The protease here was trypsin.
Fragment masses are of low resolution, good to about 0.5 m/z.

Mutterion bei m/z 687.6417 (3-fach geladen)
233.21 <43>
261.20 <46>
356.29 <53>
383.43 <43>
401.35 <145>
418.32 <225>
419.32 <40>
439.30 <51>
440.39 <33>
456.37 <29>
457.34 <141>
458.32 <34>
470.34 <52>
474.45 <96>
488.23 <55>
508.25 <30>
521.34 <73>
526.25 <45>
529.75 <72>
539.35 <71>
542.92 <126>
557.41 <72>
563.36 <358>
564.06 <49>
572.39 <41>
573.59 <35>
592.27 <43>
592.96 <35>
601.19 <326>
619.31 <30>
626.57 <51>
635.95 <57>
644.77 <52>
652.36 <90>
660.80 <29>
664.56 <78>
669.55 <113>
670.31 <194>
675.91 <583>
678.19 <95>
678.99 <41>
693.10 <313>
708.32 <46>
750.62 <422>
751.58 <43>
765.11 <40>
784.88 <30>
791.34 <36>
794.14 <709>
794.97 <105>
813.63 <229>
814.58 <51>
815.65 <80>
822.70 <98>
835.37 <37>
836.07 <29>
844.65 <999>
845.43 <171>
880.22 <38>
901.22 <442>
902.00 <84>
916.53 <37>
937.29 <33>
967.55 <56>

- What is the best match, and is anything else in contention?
  EMITSDGGSVHREEDWGR, 99%

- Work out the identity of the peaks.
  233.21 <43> unassigned
261.20 <46> b2
356.29 <53> unassigned
383.43 <43> unassigned
401.35 <145> unassigned
418.32 <225> y3
419.32 <40> y3 13C
439.30 <51> unassigned
440.39 <33> unassigned
456.37 <29> unassigned
457.34 <141> b4-H2O
458.32 <34> b4-H2O 13C
470.34 <52> unassigned
474.45 <96> y7^2+
488.23 <55> unassigned
508.25 <30> unassigned
521.34 <73> unassigned
526.25 <45> unassigned
529.75 <72> unassigned
539.35 <71> unassigned
542.92 <126> unassigned
557.41 <72> unassigned
563.36 <358> y15^3+
564.06 <49> unassigned
572.39 <41> unassigned
573.59 <35> unassigned
592.27 <43> y9^2+
592.96 <35> unassigned
601.19 <326> y16^3+
619.31 <30> unassigned
626.57 <51> unassigned
635.95 <57> unassigned
644.77 <52> unassigned
652.36 <90> unassigned
660.80 <29> unassigned
664.56 <78> y11^2+
669.55 <113> unassigned
670.31 <194> unassigned
675.91 <583> unassigned
678.19 <95> unassigned
678.99 <41> unassigned
693.10 <313> y12^2+
708.32 <46> unassigned
750.62 <422> y13^2+
751.58 <43> unassigned
765.11 <40> unassigned
784.88 <30> unassigned
791.34 <36> unassigned
794.14 <709> y14^2+
794.97 <105> unassigned
813.63 <229> b15-H2O^2+
814.58 <51> unassigned
815.65 <80> unassigned
822.70 <98> b15^2+
835.37 <37> unassigned
836.07 <29> unassigned
844.65 <999> y15^2+
845.43 <171> unassigned
880.22 <38> unassigned
901.22 <442> y16^2+
902.00 <84> unassigned
916.53 <37> unassigned
937.29 <33> unassigned
967.55 <56> unassigned

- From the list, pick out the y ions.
  y3, y7, y9, y11, y12, y13, y14, y15 and y16.